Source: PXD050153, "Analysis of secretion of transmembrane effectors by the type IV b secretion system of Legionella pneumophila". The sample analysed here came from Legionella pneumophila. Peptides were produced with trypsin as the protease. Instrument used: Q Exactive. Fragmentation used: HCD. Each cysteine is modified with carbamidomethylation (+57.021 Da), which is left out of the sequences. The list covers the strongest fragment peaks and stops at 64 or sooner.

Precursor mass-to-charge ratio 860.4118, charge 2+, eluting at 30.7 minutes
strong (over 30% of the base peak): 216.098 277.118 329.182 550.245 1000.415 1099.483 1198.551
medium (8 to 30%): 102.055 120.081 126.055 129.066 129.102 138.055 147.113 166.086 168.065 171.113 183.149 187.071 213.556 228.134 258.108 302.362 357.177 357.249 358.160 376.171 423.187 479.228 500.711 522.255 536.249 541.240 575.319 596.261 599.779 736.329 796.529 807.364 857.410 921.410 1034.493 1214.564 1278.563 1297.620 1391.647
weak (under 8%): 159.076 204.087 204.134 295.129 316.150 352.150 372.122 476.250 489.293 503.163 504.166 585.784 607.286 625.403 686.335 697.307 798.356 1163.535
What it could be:
1. TNIIDQ[Deamidated]INAEQM[Oxidation]QGK 0.99
Modified residues: deamidation on Q6 and oxidation on M12
Theoretical neutral mass: 1718.8145 Da
Precursor error: -3.2 ppm
Bond coverage: 12 of 14
Protein's organism: Legionella pneumophila
Observed mass: 1718.809 Da
Residues the ladder does not order: T1-N2, M12-Q13
Identified fragments: Imm-E at 102.055; y1-H2O at 129.102; y1 at 147.113; y2 at 204.134; b2 at 216.098; b3 at 329.182; int(Q[Deamidated]IN) at 357.177; int(IDQ[Deamidated]) at 358.160; y4 at 479.228; y5 at 607.286; b6 at 686.335; y6 at 736.329; y7 at 807.364; y8-CH4SO at 857.410; y8 at 921.410; y9 at 1034.493; y10 at 1163.535; y11-CH4SO at 1214.564; y11 at 1278.563; y12 at 1391.647